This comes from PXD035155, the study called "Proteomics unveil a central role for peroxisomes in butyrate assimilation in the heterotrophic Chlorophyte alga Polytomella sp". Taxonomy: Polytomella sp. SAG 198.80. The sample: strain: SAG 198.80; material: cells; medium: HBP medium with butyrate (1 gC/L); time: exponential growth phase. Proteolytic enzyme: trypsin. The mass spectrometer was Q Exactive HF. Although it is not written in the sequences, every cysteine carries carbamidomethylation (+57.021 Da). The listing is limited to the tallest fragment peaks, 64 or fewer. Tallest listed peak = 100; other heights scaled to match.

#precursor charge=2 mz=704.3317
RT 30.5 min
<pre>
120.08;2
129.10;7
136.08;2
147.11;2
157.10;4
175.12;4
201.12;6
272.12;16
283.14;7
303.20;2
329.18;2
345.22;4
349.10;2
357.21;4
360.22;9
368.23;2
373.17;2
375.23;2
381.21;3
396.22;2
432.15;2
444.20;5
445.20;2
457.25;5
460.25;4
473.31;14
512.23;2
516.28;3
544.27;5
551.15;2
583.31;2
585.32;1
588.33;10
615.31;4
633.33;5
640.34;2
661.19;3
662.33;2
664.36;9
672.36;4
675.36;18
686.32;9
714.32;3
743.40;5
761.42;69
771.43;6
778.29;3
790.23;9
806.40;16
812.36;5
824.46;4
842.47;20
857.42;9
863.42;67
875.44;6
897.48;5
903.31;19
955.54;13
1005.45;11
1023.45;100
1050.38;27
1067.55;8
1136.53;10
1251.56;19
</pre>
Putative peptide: GVDICGMSDLGGVK - high
Modified residues: only the fixed ones; Formula: C57H98N16O21S2; Calculated monoisotopic mass: 1406.6534 Da; Intensity explained: 48%; Protein match: Uncharacterized protein (PPAR00522_LOCUS3456, A0A7S0UNC4); Protein positions: 18-31
Identified fragments: y10 1023.45, y9 863.42, y12 1251.56, y7 675.36, b3 272.12, y8 806.40, y5 473.31, y10-H2O 1005.45, y6 588.33, y4 360.22, a2 129.10, b2 157.10, y10 2+ 512.23, y3 303.20, y1 147.11, y7-H2O 2+ 329.18, internal CGM 349.10